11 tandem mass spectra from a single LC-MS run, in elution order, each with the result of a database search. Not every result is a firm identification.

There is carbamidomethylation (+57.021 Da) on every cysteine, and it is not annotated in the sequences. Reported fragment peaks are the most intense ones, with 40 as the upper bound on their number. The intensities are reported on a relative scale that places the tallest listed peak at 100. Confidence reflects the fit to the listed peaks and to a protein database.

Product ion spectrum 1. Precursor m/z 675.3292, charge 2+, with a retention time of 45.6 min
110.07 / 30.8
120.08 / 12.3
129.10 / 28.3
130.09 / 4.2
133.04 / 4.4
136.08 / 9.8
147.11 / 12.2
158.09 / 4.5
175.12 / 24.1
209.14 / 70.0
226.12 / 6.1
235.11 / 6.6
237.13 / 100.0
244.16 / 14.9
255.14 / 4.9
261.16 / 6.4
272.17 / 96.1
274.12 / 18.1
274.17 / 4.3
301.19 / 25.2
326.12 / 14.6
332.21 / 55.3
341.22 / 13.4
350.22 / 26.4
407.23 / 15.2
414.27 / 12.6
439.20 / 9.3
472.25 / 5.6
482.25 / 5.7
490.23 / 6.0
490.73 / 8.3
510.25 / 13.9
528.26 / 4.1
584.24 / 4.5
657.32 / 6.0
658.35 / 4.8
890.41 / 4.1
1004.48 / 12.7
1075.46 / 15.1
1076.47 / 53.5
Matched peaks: 147.11 y(1), 226.12 b(3), 1075.46 b(12), 129.10 y(1)-H2O, 130.09 y(1)-NH3, 120.08 F immonium
Possible peptides:
1. GAPGFSGFPGQ[Deamidated]AGAK - unlikely

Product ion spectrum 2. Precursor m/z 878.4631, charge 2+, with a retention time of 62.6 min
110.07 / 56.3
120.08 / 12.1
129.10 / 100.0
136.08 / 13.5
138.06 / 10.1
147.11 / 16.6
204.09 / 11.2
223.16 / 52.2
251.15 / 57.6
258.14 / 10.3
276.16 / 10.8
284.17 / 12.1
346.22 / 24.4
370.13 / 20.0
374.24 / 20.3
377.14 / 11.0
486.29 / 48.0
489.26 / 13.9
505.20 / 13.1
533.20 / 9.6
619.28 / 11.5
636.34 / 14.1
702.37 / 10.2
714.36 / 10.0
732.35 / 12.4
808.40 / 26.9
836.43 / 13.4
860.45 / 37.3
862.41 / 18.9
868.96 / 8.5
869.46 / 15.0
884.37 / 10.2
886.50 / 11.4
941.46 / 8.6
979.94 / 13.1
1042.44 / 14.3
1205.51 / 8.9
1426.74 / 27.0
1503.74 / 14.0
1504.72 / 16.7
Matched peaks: 147.11 y(1), 276.16 y(2), 486.29 y(4), 702.37 y(6), 886.50 y(8), 1426.74 y(13), 129.10 y(1)-H2O, 258.14 y(2)-H2O, 868.96 precursor-H2O++, 869.46 precursor-H2O++ isotope
Possible peptides:
1. EAKPSENIAITDPIEK as its M+1 isotope - probable
Cleavages seen: 6 of 15 | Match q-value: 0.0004 | Protein's organism: Tenebrio molitor

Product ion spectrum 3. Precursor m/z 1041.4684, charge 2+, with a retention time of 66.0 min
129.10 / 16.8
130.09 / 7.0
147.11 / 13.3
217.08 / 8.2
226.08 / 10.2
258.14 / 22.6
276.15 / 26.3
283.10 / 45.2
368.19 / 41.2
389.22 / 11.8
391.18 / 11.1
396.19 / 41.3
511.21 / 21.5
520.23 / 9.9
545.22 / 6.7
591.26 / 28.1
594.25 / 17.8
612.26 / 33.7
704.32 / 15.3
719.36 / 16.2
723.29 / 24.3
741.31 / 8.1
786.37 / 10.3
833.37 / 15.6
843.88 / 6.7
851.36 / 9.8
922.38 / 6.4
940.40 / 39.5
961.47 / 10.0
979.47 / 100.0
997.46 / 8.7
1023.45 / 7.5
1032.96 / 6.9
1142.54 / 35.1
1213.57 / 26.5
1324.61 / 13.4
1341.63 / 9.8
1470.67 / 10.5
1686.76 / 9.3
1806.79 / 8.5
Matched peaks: 147.11 y(1), 276.15 y(2), 391.18 y(3), 520.23 y(4), 591.26 y(5), 719.36 y(6), 979.47 y(8), 1142.54 y(9), 1213.57 y(10), 1341.63 y(11), 1470.67 y(12), 786.37 y(13)++, 1686.76 y(14), 843.88 y(14)++, 226.08 b(3), 283.10 b(4), 396.19 b(5), 511.21 b(6), 612.26 b(7), 741.31 b(8), 940.40 b(10), 1806.79 b(17), 129.10 y(1)-H2O, 130.09 y(1)-NH3, 258.14 y(2)-H2O, 961.47 y(8)-H2O, 1324.61 y(11)-NH3, 594.25 b(7)-H2O, 723.29 b(8)-H2O, 851.36 b(9)-H2O, 922.38 b(10)-H2O, 368.19 a(5), 1032.96 precursor-NH3++, 217.08 DT internal, 389.22 PYK internal, 704.32 PYKAED internal
Possible peptides:
1. AN[Ammonia-loss]GGIDTEQAYPYKAEDEK - likely

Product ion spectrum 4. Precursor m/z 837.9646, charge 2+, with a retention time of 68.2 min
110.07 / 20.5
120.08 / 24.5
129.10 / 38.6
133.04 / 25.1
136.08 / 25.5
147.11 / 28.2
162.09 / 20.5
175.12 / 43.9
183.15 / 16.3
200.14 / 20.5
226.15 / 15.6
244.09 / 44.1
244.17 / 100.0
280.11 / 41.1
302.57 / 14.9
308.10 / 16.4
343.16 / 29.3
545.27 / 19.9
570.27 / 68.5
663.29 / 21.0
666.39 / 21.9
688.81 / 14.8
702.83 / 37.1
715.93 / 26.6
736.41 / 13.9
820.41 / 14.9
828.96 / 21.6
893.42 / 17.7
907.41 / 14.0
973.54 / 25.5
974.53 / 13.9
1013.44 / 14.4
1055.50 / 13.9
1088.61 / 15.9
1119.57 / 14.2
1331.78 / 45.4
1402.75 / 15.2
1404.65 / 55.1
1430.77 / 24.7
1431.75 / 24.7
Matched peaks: 147.11 y(1), 244.17 y(2), 1331.78 y(12), 666.39 y(12)++, 715.93 y(13)++, 244.09 b(2), 343.16 b(3), 1119.57 b(10), 1430.77 b(13), 129.10 y(1)-H2O, 226.15 y(2)-H2O, 828.96 precursor-NH3++
Possible peptides:
1. QDVPISRPPEPTLPK as its M+1 isotope - likely

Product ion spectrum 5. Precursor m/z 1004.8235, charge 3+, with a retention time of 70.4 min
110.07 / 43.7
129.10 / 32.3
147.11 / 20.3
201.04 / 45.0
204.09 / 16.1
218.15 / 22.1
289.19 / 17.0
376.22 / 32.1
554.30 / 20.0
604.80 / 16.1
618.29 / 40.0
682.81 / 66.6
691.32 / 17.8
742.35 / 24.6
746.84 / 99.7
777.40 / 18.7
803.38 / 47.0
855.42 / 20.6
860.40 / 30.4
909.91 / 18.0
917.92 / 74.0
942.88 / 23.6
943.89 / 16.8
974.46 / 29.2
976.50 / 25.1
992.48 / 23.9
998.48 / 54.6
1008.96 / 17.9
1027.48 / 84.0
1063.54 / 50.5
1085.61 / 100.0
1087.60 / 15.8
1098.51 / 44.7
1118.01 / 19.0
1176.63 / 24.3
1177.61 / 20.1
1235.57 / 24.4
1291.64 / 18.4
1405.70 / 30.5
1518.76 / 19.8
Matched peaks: 147.11 y(1), 218.15 y(2), 289.19 y(3), 376.22 y(4), 777.40 y(8), 976.50 y(10), 1063.54 y(11), 1176.63 y(12), 1291.64 y(13), 1405.70 y(14), 1518.76 y(15), 992.48 y(19)++, 742.35 b(6), 855.42 b(7), 1027.48 b(9), 1098.51 b(10), 1235.57 b(11), 618.29 b(11)++, 682.81 b(12)++, 746.84 b(13)++, 803.38 b(14)++, 860.40 b(15)++, 917.92 b(16)++, 974.46 b(17)++, 129.10 y(1)-H2O, 1008.96 b(18)-H2O++, 998.48 precursor-NH3+++, 110.07 H immonium
Possible peptides:
1. RQAEQELGDAHEQLNDLSAQNSSLSAAK as its M+2 isotope - confident
Cleavages seen: 17 of 27 | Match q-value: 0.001 | Protein's organism: Tenebrio molitor

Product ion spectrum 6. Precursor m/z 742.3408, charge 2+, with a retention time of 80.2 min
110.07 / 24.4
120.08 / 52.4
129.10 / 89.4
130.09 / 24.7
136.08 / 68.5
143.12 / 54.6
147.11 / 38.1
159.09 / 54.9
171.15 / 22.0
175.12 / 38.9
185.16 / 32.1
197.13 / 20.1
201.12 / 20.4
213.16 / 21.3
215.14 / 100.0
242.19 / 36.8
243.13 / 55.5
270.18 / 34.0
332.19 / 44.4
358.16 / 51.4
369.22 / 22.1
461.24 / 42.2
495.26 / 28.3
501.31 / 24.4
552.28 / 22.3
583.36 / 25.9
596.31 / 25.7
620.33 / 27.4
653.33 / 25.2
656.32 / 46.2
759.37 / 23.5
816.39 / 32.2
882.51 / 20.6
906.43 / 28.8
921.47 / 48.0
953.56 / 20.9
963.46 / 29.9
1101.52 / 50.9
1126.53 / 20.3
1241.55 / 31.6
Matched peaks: 147.11 y(1), 129.10 y(1)-H2O, 130.09 y(1)-NH3, 120.08 F immonium, 159.09 W immonium
Possible peptides:
1. SSWDATFCAVNPK as its M+1 isotope - possible
2. ADGFTVDSDKDNAK as its M+1 isotope - unlikely
The evidence is split between these peptides.

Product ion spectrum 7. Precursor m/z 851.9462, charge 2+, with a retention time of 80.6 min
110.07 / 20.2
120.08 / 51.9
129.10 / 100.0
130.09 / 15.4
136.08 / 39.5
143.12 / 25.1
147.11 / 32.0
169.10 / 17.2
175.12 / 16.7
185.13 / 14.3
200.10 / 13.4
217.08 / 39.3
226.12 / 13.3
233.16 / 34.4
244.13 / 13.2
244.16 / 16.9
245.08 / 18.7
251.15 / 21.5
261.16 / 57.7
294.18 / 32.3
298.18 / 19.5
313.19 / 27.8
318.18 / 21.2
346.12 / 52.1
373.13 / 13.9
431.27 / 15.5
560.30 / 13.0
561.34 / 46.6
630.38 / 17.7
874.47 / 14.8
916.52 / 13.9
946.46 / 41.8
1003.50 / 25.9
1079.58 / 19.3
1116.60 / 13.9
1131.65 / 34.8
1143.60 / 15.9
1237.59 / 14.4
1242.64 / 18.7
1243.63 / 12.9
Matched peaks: 147.11 y(1), 261.16 y(2), 916.52 y(8), 1079.58 y(9), 1242.64 y(10), 185.13 b(2), 313.19 b(3), 129.10 y(1)-H2O, 130.09 y(1)-NH3, 244.13 y(2)-NH3, 120.08 F immonium, 136.08 Y immonium
Possible peptides:
1. IAQFYYADKDLLNK as its M+1 isotope - confident
Cleavages seen: 7 of 13 | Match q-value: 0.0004 | Protein's organism: Tenebrio molitor

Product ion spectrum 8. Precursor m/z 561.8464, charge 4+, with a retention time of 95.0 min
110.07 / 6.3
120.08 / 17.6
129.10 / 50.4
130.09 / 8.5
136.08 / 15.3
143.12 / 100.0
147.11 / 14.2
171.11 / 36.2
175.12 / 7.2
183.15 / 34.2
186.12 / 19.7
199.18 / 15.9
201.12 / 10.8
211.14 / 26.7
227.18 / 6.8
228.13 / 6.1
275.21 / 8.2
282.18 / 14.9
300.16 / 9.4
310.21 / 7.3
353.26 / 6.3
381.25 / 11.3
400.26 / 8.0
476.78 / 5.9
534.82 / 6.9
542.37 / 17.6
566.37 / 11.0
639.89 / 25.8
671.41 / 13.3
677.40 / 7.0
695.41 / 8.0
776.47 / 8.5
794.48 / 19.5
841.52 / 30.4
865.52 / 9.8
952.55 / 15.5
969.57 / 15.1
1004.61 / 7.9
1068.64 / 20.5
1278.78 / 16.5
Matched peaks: 147.11 y(1), 275.21 y(2), 542.37 y(5), 671.41 y(6), 841.52 y(8), 969.57 y(9), 1068.64 y(10), 534.82 y(10)++, 1278.78 y(12), 639.89 y(12)++, 171.11 b(2), 300.16 b(3), 794.48 b(8), 865.52 b(9), 129.10 y(1)-H2O, 130.09 y(1)-NH3, 952.55 y(9)-NH3, 476.78 y(9)-NH3++, 776.47 b(8)-H2O, 143.12 a(2), 183.15 PI-CO internal, 186.12 GK internal, 211.14 PI internal, 228.13 VQ internal, 282.18 PIA internal, 310.21 VPI internal, 381.25 PIAV internal
Possible peptides:
1. AVEVGKPIAVPIVQGLEGPIKK as its M+2 isotope - confident
Cleavages seen: 12 of 21 | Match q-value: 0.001 | Protein's organism: Tenebrio molitor

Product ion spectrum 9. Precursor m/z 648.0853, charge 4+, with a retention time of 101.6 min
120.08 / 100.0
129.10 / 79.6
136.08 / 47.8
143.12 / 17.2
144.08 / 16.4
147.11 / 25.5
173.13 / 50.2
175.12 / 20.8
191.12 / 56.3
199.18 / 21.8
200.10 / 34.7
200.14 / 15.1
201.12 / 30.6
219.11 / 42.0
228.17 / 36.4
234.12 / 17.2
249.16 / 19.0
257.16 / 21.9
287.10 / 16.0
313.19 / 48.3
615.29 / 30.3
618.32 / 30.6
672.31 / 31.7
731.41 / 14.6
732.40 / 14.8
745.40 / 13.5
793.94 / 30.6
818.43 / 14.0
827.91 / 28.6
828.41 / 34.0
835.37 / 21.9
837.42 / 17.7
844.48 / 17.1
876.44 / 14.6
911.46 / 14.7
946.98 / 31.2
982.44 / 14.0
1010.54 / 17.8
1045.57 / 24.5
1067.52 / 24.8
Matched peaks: 147.11 y(1), 1045.57 y(9), 818.43 y(14)++, 911.46 y(16)++, 946.98 y(17)++, 219.11 b(2), 129.10 y(1)-H2O, 191.12 a(2), 313.19 PKS internal, 120.08 F immonium, 136.08 Y immonium
Possible peptides:
1. AFLYTVAADFADEKPKSECLAIK as its M+2 isotope - probable
Cleavages seen: 6 of 22 | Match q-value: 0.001 | Protein's organism: Tenebrio molitor

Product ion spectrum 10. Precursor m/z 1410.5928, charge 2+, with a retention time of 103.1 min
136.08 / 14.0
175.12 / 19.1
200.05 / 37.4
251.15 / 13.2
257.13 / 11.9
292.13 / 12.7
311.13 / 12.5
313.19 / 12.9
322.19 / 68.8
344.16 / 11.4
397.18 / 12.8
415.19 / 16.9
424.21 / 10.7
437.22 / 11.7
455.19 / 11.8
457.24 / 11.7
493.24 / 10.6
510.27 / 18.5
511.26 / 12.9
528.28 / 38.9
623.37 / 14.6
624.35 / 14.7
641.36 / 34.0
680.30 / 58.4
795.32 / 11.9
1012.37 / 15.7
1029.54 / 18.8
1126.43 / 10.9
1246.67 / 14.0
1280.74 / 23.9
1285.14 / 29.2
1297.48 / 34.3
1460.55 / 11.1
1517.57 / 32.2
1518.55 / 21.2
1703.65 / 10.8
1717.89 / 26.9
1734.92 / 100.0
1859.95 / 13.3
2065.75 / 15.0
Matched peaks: 175.12 y(1), 322.19 y(2), 437.22 y(3), 680.30 y(6), 795.32 y(7), 1012.37 y(9), 1126.43 y(10), 1297.48 y(12), 1460.55 y(13), 1517.57 y(14), 1703.65 y(15), 2065.75 y(18), 457.24 b(4), 528.28 b(5), 641.36 b(6), 510.27 b(5)-H2O, 511.26 b(5)-NH3, 257.13 QQ internal, 313.19 QAL internal, 344.16 SQQ internal, 415.19 SQQA internal, 136.08 Y immonium
Possible peptides:
1. LSQQALIDCSWGYGNNGCDGGEDFR as its M+1 isotope - confident
Cleavages seen: 15 of 24 | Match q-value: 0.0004 | Protein's organism: Tenebrio molitor

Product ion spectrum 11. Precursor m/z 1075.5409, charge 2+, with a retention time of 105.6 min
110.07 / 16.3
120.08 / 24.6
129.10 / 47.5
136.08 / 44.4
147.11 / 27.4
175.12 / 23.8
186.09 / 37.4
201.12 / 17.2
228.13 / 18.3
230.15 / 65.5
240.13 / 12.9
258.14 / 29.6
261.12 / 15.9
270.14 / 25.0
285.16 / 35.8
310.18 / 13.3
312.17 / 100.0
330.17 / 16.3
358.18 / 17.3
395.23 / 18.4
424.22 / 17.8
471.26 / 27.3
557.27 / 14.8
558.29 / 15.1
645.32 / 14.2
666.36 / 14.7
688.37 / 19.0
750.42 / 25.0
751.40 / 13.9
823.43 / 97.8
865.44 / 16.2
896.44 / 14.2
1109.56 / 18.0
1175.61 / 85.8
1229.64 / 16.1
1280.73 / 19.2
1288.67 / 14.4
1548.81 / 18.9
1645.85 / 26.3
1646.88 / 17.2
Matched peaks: 147.11 y(1), 310.18 y(2), 424.22 y(3), 750.42 y(7), 865.44 y(8), 1175.61 y(11), 1548.81 y(14), 1645.85 y(15), 823.43 y(15)++, 129.10 y(1)-H2O, 270.14 b(3)-H2O, 330.17 SLE internal, 358.18 PPY internal, 471.26 PPYL internal, 136.08 Y immonium
Possible peptides:
1. SSLESPPYLPNVDGGVINYK as its M+1 isotope - probable
Cleavages seen: 8 of 19 | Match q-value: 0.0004 | Protein's organism: Tenebrio molitor

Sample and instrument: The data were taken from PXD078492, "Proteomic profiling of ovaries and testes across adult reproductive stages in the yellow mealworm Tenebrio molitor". Sample: Tenebrio molitor. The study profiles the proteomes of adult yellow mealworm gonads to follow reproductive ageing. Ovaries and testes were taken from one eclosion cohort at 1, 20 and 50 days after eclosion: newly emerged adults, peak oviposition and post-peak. The proteins had been digested by trypsin. Mass spectrometer Q Exactive HF, fragmentation HCD.